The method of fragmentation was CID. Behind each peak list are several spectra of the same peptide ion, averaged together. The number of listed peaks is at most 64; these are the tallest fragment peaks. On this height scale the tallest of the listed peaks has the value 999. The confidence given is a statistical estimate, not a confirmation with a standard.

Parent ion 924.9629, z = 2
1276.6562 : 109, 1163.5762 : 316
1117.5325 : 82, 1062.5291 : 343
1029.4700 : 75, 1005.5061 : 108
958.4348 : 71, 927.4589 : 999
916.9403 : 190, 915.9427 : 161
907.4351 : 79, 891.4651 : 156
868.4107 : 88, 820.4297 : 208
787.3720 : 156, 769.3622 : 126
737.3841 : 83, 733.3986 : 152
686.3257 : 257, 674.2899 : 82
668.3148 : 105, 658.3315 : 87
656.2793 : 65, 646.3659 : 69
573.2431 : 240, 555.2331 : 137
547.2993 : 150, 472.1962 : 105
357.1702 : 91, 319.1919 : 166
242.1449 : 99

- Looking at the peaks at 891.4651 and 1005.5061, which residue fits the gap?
  The match is asparagine (N): gap 114.0410, residue mass 114.0429.

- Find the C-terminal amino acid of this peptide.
  Lysine (K)

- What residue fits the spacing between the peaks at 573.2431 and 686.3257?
  Here the gap is 113.0826, a match for leucine or isoleucine (L/I) with its residue mass of 113.0841.

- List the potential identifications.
  IQDDTLTGNASSVDIATK - secure

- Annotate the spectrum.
  b2+ 242.1449 | y3+ 319.1919 | b3+ 357.1702 | b4+ 472.1962 | y5+ 547.2993 | b5-H2O+ 555.2331 | b5+ 573.2431 | y6+ 646.3659 | a6+ 658.3315 | b6-H2O+ 668.3148 | b6+ 686.3257 | y7+ 733.3986 | b7-H2O+ 769.3622 | b7+ 787.3720 | y8+ 820.4297 | y17++ 868.4107 | y9+ 891.4651 | precursor-H2O++ 915.9427 | b9+ 958.4348 | y10+ 1005.5061 | b10+ 1029.4700 | y11+ 1062.5291 | y12+ 1163.5762 | y13+ 1276.6562

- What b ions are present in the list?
  b2, b3, b4, b5, b6, b7, b9 and b10.

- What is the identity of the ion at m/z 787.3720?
  The identity of the m/z 787.3720 peak is b7+: the first 7 residues (IQDDTLT), charge 1+.

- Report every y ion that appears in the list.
  y3, y5, y6, y7, y8, y9, y10, y11, y12, y13 and y17.